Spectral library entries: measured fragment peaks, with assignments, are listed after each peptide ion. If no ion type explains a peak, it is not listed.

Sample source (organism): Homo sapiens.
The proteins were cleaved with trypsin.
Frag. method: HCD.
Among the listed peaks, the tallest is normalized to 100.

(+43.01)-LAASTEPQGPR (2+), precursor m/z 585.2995
228.134: 100.00 (b2)
554.303: 98.65 (y5)
871.424: 93.89 (y8)
942.462: 53.12 (y9)
784.393: 48.62 (y7)
1013.499: 40.91 (y10)
299.171: 39.24 (b3)
683.344: 29.08 (y6)
439.239: 11.59 (y4-18)
329.194: 8.97 (y3)
368.191: 7.20 (b4-18)
537.276: 6.59 (y5-17)
924.454: 5.44 (y9-18)
230.113: 5.37 (int. AAS)
469.237: 5.27 (b5-18)
383.694: 4.92 (y7-18(2+))
277.656: 4.53 (y5(2+))
386.203: 2.96 (b4)
713.341: 2.82 (b7)
853.413: 2.82 (y8-18)
462.729: 2.65 (y9-18(2+))
272.172: 2.43 (y2)
665.335: 2.31 (y6-18)
271.177: 1.89 (a3)
Confidence: confident

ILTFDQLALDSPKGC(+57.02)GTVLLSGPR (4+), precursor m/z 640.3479
416.225: 100.00 (y4)
529.310: 82.32 (y5)
199.181: 57.13 (a2)
642.394: 53.32 (y6)
227.176: 33.67 (b2)
329.193: 31.49 (y3)
215.139: 18.54 (int. LT)
272.175: 17.94 (y2)
314.207: 15.36 (int. TVL)
864.462: 14.82 (y17(2+))
187.144: 11.98 (int. LT-28)
700.359: 11.54 (b6-18)
201.123: 11.07 (int. TV)
718.375: 11.05 (b6)
772.397: 10.78 (y15(2+))
173.129: 10.47 (int. TV-28)
427.292: 10.38 (int. TVLL)
831.461: 10.03 (b7)
741.462: 9.50 (y7)
828.942: 9.36 (y16(2+))
902.505: 8.82 (b8)
120.081: 8.64 (imm F)
601.278: 8.29 (int. PKGC(+57.02)GT)
255.146: 8.15 (y2-17)
175.119: 7.45 (y1)
1116.577: 7.39 (y11)
900.454: 7.34 (b17-18(2+))
813.449: 7.33 (b7-18)
328.222: 7.09 (b3)
364.151: 5.73 (int. TFD)
226.155: 5.50 (int. PK)
671.362: 5.40 (y13(2+))
Confidence: confident

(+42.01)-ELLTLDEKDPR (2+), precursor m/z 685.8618
272.172: 100.00 (y2)
257.150: 28.42 (a2)
285.145: 19.89 (b2)
973.495: 13.17 (y8)
175.119: 12.72 (y1)
144.065: 7.66 (a1)
1086.580: 7.28 (y9)
267.134: 6.40 (b2-18)
872.447: 6.00 (y7)
759.364: 5.80 (y6)
215.139: 4.62 (int. LT)
481.266: 4.48 (b4-18)
255.145: 3.97 (y2-17)
187.144: 3.83 (int. LT-28)
644.336: 3.75 (y5)
398.229: 2.95 (b3)
1099.552: 2.89 (b9)
488.199: 2.65 (int. DEKD)
197.129: 1.88 (int. LT-18)
254.161: 1.82 (y2-18)
499.275: 1.80 (b4)
330.166: 1.70 (int. TLD)
380.218: 1.64 (b3-18)
373.172: 1.60 (int. DEK)
1081.543: 1.57 (b9-18)
515.294: 1.26 (y4)
158.092: 1.20 (y1-17)
227.176: 1.00 (int. LL)
Confidence: confident

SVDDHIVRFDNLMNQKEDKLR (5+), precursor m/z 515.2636
120.081: 100.00 (imm F)
159.112: 62.35 (a2)
649.807: 17.92 (b11(2+))
660.368: 17.09 (y5)
110.071: 12.16 (imm H)
104.053: 9.11 (imm M)
175.118: 7.88 (y1)
581.306: 7.75 (y9(2+))
187.107: 7.73 (b2)
788.458: 6.60 (y6)
673.695: 6.49 (y16(3+))
531.322: 6.45 (y4)
416.297: 6.29 (y3)
636.333: 5.58 (y15(3+) iso1)
507.270: 4.86 (y8-17(2+))
706.847: 4.21 (b12(2+) iso1)
200.139: 4.10 (y3-17(2+))
368.119: 3.99 (int. DDH)
706.350: 3.76 (b12(2+))
450.253: 3.50 (y7-17(2+))
635.995: 3.41 (y15(3+))
719.382: 3.33 (y17(3+))
Confidence: confident